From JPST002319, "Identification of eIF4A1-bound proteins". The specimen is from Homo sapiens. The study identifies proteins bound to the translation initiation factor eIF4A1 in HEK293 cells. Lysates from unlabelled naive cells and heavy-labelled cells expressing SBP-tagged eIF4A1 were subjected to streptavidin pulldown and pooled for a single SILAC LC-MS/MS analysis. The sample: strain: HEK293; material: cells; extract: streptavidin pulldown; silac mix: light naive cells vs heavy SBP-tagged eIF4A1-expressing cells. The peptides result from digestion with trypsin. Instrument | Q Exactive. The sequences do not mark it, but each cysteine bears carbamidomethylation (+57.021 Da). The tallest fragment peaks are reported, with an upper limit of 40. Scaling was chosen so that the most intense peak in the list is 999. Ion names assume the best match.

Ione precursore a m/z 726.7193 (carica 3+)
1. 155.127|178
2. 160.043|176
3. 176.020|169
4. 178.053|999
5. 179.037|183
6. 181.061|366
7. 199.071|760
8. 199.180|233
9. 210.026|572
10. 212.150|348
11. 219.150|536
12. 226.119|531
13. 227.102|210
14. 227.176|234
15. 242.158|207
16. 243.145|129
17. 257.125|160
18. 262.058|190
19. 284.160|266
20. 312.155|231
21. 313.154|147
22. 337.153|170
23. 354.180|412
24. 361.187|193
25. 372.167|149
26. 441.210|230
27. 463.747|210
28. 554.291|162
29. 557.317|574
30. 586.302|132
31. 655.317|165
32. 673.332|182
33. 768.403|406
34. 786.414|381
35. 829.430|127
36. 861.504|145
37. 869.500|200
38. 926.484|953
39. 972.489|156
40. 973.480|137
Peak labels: 155.127: y1, 242.158: y2, 829.430: y7, 926.484: y8, 463.747: y8 2+, 372.167: b3, 586.302: b5, 673.332: b6, 786.414: b7, 655.317: b6-H2O, 768.403: b7-H2O, 441.210: int(PSQQ), 554.291: int(PSQQL)
Candidates: {"FSHLTSLPQQLPSQQLMSK[Label:13C(6)15N(2)]": "probable, 90%"}
Chemical formula: C90[13C]6H156N24[15N]2O29S
Mass error: -1.5 ppm
Matched intensity: 29%
Cleavages seen: 8 of 18
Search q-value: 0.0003
Organism: Homo sapiens
Order not shown by the fragments: F1-H3, L4-T5, P8-L11, S13-M17